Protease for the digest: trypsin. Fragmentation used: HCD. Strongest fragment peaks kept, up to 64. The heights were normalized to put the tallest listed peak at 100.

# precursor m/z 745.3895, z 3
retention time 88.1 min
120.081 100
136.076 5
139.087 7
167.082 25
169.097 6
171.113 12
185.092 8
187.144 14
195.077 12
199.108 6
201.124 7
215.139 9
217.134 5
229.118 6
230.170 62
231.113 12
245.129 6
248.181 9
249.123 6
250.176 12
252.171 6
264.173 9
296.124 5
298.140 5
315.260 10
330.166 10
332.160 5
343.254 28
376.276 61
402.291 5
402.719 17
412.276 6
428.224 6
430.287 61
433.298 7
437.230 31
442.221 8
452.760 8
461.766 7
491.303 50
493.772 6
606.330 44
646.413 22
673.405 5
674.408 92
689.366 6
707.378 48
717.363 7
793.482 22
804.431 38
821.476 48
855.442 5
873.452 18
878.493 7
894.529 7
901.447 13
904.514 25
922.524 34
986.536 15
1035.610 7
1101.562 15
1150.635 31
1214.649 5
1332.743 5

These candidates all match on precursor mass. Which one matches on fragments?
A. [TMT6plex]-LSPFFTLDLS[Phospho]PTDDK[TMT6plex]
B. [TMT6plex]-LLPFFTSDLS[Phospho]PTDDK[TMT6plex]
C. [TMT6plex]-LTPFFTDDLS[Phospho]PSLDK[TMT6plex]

Answer: A

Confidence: confident, 99%
Fragment matches:
imm. F: 120.081
internal SP-H2O: 167.082
internal PT-CO: 171.113
internal SP: 185.092
internal TL-CO: 187.144
internal PT: 199.108
internal LD-CO: 201.124
internal TL: 215.139
internal PF-CO: 217.134
internal LD: 229.118
cleaved tag: 230.170
internal FT-H2O: 231.113
internal PF: 245.129
internal FT: 249.123
a1: 315.260
internal TLD: 330.166
internal SPF: 332.160
b1: 343.254
y1: 376.276
a2: 402.291
y5++: 402.719
b2-H2O: 412.276
b2: 430.287
y6-H3PO4++: 437.230
y2: 491.303
y7-H3PO4++: 493.772
y3: 606.330
a4: 646.413
b4: 674.408
y4-H2O: 689.366
y4: 707.378
a5: 793.482
y5: 804.431
b5: 821.476
y6-H3PO4: 873.452
a6: 894.529
b6-H2O: 904.514
b6: 922.524
y7-H3PO4: 986.536
b7: 1035.610
y8-H3PO4: 1101.562
b8: 1150.635
y9-H3PO4: 1214.649
b10-H3PO4: 1332.743